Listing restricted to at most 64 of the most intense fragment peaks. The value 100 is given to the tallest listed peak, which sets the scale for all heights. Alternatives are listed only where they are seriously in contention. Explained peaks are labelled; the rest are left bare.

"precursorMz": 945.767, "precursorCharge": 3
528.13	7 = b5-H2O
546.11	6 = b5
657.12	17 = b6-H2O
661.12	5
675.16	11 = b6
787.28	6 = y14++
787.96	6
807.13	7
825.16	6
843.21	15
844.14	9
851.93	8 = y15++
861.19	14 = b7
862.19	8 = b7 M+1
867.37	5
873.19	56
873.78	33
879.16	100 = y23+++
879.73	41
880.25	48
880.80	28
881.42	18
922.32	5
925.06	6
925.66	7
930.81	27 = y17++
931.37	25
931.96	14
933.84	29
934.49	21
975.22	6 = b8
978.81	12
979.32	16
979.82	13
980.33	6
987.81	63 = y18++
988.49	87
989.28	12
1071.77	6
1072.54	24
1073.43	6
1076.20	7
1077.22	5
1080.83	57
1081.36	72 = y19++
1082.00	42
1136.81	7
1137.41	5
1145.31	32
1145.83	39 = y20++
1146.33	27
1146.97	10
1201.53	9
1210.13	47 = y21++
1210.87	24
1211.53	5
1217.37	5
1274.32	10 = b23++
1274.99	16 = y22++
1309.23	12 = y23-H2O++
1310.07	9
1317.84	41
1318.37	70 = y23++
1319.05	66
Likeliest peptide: TVSEEEWNTGETYTCVVAHEALPNR, probability 90%
Molecular formula: C121H183N33O44S
Calculated mass: 2834.2817 Da
Explained intensity: 37%
Species: Homo sapiens
Neutral mass: 2834.279 Da
Cleavage: one end was not made by the enzyme
Order not fixed by the main ion series: T1-V2, T9-G10, T12-P23, N24-R25

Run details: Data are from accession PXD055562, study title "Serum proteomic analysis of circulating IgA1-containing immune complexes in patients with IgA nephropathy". Sample source (organism): Homo sapiens. Protease used: trypsin. Spectra were acquired on LTQ Orbitrap Velos. The fragment scans are low resolution (about ±0.5 m/z).